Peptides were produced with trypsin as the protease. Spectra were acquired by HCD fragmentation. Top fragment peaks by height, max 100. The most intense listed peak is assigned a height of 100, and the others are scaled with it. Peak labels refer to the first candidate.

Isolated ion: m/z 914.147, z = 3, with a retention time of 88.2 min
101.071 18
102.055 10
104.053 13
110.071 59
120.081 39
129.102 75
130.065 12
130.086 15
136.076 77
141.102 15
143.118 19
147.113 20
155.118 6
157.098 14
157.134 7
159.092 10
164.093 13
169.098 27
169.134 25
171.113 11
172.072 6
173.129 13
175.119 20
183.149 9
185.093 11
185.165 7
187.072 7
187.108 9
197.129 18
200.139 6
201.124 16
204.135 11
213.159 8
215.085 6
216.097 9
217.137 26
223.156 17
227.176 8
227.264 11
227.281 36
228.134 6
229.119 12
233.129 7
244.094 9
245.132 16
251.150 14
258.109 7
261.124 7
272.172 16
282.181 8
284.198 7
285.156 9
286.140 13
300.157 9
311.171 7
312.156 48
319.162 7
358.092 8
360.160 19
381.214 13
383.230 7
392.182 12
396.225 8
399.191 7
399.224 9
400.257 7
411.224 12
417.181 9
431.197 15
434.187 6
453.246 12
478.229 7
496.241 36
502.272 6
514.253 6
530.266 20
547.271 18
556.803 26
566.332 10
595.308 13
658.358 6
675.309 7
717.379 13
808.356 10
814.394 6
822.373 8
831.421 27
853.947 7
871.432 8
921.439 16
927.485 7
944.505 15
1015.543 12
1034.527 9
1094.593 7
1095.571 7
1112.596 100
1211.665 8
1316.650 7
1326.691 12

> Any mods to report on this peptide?
Negative.

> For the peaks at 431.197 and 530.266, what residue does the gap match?
Difference 99.069, in line with valine (V) (residue mass 99.068).

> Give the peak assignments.
147.113 y1 +K, 204.135 y2 +G, 319.162 y3 +D, 434.187 y4 +D, 547.271 y5 +L, 717.379 y7 +GI, 831.421 y8 +N, 944.505 y9 +I, 1015.543 y10 +A, 1112.596 y11 +P, 556.803 y11++, 1211.665 y12 +V, 1326.691 y13 +D, 853.947 y17++, 245.132 b2 +ML, 360.160 b3 +D, 431.197 b4 +A, 530.266 b5 +V, 921.439 b8 +IDY, 1034.527 b9 +L, 129.102 y1-H2O, 130.086 y1-NH3, 187.108 y2-NH3, 814.394 y8-NH3, 927.485 y9-NH3, 1094.593 y11-H2O, 1095.571 y11-NH3, 217.137 a2, 502.272 a5, 282.181 int. PAI, 284.198 int. AVI, 285.156 int. ING, 286.140 int. DAV, 300.157 int. LDA, 312.156 int. PVD, 381.214 int. PSPV, 392.182 int. IDY, 396.225 int. PAIN, 399.191 int. SPVD, 399.224 int. LDAV, 411.224 int. PVDV, 453.246 int. PAING, 496.241 int. PSPVD, 566.332 int. PAINGI, 595.308 int. PSPVDV, 104.053 M immonium, 136.076 Y immonium

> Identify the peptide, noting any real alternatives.
MLDAVIDYLPSPVDVPAINGILDDGK
Confidence in the match: 0.99

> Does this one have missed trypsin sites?
None were missed.

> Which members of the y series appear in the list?
y1, y2, y3, y4, y5, y7, y8, y9, y10, y11, y12, y13 and y17.